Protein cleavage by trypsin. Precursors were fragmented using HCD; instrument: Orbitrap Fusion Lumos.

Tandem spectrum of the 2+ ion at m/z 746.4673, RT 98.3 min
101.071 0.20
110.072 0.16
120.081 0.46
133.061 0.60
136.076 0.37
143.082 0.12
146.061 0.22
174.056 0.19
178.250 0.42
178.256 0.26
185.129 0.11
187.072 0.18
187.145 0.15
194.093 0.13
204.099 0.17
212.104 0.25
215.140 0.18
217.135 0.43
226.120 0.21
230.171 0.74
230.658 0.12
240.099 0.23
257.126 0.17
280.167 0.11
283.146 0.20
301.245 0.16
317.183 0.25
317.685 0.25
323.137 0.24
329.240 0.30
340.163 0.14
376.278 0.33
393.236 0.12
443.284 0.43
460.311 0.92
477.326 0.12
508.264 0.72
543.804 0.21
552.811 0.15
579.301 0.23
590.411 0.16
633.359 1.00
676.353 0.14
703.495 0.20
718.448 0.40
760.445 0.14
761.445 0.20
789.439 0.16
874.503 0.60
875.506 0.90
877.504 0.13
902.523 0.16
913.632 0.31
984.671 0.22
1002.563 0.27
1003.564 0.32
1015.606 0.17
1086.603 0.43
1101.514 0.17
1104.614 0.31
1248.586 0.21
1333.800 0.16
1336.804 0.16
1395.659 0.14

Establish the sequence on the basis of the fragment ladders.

With a charge of 2+, the precursor at m/z 746.4673 amounts to 1490.920 Da as a neutral molecule.

For the y series, read from the C-terminus and start from water plus a proton (19.018):
y1 376.278: +357.260 = K(+229.16)
y2 477.326: +101.048 = T
y3 590.411: +113.085 = L/I
y4 703.495: +113.084 = L/I
y6 913.632: +210.137 = perhaps L/I + P (order unknown)
y7 984.671: +71.039 = A
Delta mass, final y ion to intact peptide (MH+): 507.26 = perhaps D + Y, or F + M, or M + M(+15.99), after taking off the terminal +229.16 (order unknown)

For the b series, read from the N-terminus and start from a proton (1.007):
b1 393.236: +392.229 = Y with the terminal +229.16
b2 508.264: +115.028 = D
b3 579.301: +71.037 = A
b4 676.353: +97.052 = P
b5 789.439: +113.086 = L/I
b6 902.523: +113.084 = L/I
b7 1015.606: +113.083 = L/I
Mass difference, last b ion to MH+ minus H2O: 458.31 = perhaps K(+229.16) + T (order unknown)

Calculated mass 1490.911 Da; matched peptide (+229.16)-YDAPILLTK(+229.16). The steps do not tell L from I, so the letters chosen there are not shown by the ladders.

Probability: 99%
Identified fragments: [(136.076, "Imm-Y"), (230.171, "tag ion"), (376.278, "y1"), (393.236, "b1"), (477.326, "y2"), (508.264, "b2"), (579.301, "b3"), (590.411, "y3"), (676.353, "b4"), (703.495, "y4"), (761.445, "a5"), (789.439, "b5"), (902.523, "b6"), (913.632, "y6"), (984.671, "y7"), (1015.606, "b7")]